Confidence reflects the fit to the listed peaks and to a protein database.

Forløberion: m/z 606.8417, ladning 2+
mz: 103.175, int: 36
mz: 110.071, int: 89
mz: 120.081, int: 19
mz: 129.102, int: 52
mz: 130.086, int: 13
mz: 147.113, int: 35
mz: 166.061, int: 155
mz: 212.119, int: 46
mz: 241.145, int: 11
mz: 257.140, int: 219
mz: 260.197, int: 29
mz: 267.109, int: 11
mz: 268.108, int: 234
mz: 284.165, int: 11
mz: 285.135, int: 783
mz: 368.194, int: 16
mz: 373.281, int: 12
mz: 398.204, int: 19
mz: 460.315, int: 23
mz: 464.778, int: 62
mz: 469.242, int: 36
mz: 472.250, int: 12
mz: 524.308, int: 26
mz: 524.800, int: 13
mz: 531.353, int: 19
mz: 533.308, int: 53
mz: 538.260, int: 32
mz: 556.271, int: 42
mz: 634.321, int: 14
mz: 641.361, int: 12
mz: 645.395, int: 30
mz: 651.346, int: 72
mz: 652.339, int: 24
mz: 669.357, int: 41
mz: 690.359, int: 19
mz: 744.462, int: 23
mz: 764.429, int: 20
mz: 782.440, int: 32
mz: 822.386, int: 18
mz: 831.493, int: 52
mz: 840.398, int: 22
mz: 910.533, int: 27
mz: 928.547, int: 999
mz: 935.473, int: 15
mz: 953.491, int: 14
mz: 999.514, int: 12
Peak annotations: 110.071 -> imm(H), 120.081 -> imm(F), 129.102 -> y1-H2O, 130.086 -> y1-NH3, 147.113 -> y1, 257.140 -> a2, 260.197 -> y2, 285.135 -> b2, 373.281 -> y3, 398.204 -> int. PSVN, 460.315 -> y4, 464.778 -> y9 2+, 469.242 -> int. PSVNA, 531.353 -> y5, 533.308 -> y10 2+, 556.271 -> int. PSVNAS, 645.395 -> y6, 744.462 -> y7, 822.386 -> b8-H2O, 831.493 -> y8, 840.398 -> b8, 910.533 -> y9-H2O, 928.547 -> y9, 935.473 -> b9-H2O, 953.491 -> b9
Match: FHPSVNASILK
ID confidence: very strong
PTMs: none | Formula: C56H89N15O15 | Error: +2.1 ppm | Intensity explained: 76% | Bonds covered: 10 of 10 | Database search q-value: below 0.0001 | Organism: Cellulophaga lytica | Neutral mass: 1211.669 Da

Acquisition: Organisms in this study: Cellulophaga lytica and Pseudosulfitobacter pseudonitzschiae. Proteolysis: trypsin. Spectra from Orbitrap Exploris 480, fragmentation method HCD.